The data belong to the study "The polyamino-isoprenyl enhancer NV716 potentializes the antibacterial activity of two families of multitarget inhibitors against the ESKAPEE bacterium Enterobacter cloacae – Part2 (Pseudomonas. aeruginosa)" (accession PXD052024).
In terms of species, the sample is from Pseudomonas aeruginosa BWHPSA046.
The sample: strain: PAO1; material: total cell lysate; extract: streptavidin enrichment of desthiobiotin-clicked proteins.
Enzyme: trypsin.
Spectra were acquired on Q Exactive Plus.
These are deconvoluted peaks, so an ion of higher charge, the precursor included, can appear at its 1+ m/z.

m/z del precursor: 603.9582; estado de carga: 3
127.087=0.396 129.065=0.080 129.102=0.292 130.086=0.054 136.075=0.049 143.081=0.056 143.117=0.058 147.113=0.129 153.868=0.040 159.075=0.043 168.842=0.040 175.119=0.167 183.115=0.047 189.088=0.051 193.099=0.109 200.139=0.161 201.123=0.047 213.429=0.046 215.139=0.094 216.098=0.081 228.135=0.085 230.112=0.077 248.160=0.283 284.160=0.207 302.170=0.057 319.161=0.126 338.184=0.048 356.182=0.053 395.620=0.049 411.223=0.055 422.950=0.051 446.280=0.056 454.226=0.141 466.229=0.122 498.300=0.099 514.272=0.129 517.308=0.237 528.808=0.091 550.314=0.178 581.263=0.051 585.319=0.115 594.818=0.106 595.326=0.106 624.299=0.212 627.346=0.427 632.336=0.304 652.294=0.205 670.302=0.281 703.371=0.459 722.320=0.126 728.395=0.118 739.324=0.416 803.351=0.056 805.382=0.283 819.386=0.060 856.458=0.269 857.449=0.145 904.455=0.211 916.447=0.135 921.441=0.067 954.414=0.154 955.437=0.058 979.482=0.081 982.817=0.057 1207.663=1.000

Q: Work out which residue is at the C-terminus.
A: That is lysine (K).

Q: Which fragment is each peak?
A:
y1 +K	147.113
y2 +D[Carbamidomethyl]	319.161
y3 +F	466.229
y5 +GT	624.299
y6 +D	739.324
y8 +SQ	954.414
b4	498.300
b5 +E	627.346
b6 +T	728.395
b7 +Q	856.458
y1-H2O	129.102
y1-NH3	130.086
b2-NH3++	127.087

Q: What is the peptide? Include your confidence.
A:
  LRDLETQSQDGTFD[Carbamidomethyl]K [90%]